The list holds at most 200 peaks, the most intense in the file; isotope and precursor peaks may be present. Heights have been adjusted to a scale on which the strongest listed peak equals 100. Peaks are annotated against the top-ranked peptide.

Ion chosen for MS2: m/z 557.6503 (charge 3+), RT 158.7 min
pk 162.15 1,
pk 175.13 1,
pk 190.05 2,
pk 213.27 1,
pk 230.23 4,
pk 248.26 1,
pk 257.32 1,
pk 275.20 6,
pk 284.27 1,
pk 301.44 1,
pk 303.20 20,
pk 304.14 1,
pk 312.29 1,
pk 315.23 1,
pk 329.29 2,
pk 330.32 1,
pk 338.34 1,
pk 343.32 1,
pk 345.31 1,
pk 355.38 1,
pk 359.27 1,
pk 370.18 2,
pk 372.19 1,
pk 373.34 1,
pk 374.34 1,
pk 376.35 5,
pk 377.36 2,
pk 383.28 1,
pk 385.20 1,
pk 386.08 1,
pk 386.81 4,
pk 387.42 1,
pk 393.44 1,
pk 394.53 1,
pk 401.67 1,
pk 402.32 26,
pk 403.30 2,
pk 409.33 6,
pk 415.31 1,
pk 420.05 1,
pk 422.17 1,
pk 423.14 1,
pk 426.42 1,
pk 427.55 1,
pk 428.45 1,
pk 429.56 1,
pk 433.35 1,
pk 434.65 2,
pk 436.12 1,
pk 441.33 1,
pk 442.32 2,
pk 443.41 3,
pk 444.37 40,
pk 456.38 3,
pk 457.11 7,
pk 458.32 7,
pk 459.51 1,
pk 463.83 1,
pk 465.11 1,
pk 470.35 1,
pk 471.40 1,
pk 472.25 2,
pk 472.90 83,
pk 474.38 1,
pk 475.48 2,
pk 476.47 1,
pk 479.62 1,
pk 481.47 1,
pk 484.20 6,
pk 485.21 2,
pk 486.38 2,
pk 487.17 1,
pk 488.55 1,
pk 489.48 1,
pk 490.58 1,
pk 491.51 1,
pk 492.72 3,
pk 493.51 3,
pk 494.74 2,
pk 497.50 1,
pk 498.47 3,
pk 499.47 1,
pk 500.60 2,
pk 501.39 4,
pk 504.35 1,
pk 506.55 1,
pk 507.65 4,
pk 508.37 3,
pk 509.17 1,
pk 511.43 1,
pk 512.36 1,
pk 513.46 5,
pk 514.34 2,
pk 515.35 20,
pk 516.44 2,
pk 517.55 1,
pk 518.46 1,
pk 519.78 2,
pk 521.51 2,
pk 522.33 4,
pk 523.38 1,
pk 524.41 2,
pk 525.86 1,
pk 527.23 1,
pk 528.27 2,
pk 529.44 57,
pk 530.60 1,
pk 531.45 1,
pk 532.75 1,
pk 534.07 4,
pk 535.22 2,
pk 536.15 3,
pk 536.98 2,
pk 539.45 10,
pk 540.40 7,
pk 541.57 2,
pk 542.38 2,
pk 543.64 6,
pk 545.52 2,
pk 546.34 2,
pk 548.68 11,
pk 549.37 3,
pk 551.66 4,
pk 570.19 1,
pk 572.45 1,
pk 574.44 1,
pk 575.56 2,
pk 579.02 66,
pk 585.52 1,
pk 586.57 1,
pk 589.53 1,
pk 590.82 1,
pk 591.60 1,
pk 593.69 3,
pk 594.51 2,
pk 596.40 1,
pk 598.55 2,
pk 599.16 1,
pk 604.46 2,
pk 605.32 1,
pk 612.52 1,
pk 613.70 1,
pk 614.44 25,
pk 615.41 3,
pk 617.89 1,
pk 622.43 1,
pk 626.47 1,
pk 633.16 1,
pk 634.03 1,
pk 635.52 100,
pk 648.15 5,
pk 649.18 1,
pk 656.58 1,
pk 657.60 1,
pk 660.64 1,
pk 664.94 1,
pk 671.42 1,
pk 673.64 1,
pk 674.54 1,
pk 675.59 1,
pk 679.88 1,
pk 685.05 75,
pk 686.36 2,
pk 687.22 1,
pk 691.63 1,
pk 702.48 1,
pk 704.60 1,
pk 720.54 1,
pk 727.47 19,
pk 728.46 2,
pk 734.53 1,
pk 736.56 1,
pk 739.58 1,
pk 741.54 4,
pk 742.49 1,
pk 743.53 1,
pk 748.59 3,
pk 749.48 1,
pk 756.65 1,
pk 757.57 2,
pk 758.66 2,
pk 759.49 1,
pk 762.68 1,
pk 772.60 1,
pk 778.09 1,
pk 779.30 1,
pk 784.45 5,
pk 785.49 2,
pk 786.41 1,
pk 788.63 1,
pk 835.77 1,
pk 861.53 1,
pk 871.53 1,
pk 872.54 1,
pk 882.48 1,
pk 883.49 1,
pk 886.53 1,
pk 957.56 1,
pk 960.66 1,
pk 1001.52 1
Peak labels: a2 = 275.20, b2 = 303.20, b3 = 402.32, b3 isotope = 403.30, y3 = 409.33, y7 2+ = 444.37, y8 2+ = 472.90, b4 = 515.35, b4 isotope = 516.44, y4 = 522.33, y4 isotope = 523.38, y9 2+ = 529.44, y10 2+ = 579.02, b5 = 614.44, b5 isotope = 615.41, y11 2+ = 635.52, y12 2+ = 685.05, b6 = 727.47, b6 isotope = 728.46, y13 2+ = 741.54, b7 = 784.45, b7 isotope = 785.49
Candidate peptides: {"(+42.01)-M(+15.99)LVLVLGDLHIPHR": "high, 99%"}
Chemical formula: C76H127N21O19S
Calculated mass: 1669.9338 Da
Explained intensity: 66%
Bonds covered: 9 of 13
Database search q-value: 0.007
Source protein: Vacuolar protein sorting-associated protein 29 (VPS29, Q9UBQ0)
Species: Homo sapiens
Measured neutral mass: 1669.929 Da
Order not shown by the fragments: D8-H10, P12-R14

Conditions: This one is from Homo sapiens. The protease used was trypsin. Instrument: Orbitrap Fusion Lumos, CID. Fragments were measured at unit resolution, so match them within 0.5 m/z.